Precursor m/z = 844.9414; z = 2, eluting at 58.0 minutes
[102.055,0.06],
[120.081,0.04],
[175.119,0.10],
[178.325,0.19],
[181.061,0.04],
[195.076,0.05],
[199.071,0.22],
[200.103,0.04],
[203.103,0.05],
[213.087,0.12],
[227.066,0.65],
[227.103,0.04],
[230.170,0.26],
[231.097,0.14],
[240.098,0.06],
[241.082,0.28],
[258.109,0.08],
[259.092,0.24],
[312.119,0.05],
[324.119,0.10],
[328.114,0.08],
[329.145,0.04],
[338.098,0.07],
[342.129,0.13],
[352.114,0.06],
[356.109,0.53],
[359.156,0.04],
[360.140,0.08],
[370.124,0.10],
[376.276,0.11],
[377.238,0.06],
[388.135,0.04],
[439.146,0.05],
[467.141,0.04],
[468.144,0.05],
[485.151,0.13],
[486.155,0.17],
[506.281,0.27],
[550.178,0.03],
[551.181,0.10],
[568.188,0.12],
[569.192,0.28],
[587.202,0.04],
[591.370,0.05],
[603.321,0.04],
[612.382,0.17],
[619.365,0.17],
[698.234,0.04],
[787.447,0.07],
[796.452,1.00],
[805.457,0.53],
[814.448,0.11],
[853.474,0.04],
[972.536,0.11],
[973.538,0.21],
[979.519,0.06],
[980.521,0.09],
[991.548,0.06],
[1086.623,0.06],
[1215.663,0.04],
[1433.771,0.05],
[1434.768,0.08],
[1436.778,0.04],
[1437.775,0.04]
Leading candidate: [+229.1629]-FELPHGS[+79.9663]PQLVR (90%)
Modifications: a TMT 6/10/11-plex tag on the N-terminus and phosphorylation on S7
Chemical formula: C71[13C]4H119N19[15N]O22P
Calculated mass: 1687.8650 Da
Share of listed intensity explained: 16%
Source protein: Kinase suppressor of Ras 1 (Ksr1, Q61097)
Location: 314-325
Species: Mus musculus
Measured neutral mass: 1687.868 Da
Order not fixed by the main ion series: P4-H5, G6-S7, P8-V11
Assignments: 506.281 (b2); 230.170 (intact tag); 619.365 (b3); 612.382 (y5); 972.536 (y9-H3PO4); 175.119 (y1); 102.055 (E immonium); 377.238 (b1); 979.519 (b7-H3PO4); 591.370 (a3); 120.081 (F immonium); 853.474 (b5)

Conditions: Source organism: Mus musculus. The peptides result from digestion with trypsin. Instrument = Orbitrap Fusion Lumos.